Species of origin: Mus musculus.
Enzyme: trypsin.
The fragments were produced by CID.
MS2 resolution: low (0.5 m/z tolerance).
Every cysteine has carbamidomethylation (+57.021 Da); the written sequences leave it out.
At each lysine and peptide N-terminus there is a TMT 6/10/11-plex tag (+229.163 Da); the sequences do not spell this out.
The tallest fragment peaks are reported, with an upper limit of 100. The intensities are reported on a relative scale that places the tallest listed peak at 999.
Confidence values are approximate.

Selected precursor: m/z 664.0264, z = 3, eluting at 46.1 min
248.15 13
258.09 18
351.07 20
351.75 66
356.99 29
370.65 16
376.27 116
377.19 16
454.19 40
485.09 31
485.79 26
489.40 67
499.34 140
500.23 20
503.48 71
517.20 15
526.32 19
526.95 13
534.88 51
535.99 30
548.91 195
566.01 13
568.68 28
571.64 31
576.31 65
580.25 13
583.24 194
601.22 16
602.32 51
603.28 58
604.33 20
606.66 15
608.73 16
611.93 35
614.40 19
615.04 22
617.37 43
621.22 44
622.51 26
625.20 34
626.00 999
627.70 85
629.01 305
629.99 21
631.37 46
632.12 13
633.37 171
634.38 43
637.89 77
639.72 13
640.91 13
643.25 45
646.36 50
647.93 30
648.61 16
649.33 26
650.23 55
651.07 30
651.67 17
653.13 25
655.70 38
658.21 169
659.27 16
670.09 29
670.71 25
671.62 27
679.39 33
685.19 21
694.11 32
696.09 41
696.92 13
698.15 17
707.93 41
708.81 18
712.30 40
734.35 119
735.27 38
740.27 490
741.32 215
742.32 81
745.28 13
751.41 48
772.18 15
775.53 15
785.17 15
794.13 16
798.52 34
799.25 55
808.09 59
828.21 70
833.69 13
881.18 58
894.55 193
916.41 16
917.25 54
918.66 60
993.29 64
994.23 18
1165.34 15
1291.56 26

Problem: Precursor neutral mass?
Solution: The neutral mass is 1989.057 Da, from (m/z − 1.00728) × 3.

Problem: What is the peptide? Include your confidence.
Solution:
  PLYHPCVCTGSIK - 0.99

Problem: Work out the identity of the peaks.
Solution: [(376.27, "y1"), (377.19, "y1 isotope"), (489.40, "y2"), (499.34, "b6++"), (548.91, "b7++"), (576.31, "y3"), (603.28, "b3"), (604.33, "b3 isotope"), (626.00, "y9++"), (629.01, "b8++"), (633.37, "y4"), (634.38, "y4 isotope"), (658.21, "precursor-H2O+++"), (679.39, "b9++"), (707.93, "b10++"), (734.35, "y5"), (735.27, "y5 isotope"), (740.27, "b4"), (741.32, "b4 isotope"), (751.41, "b11++"), (894.55, "y6")]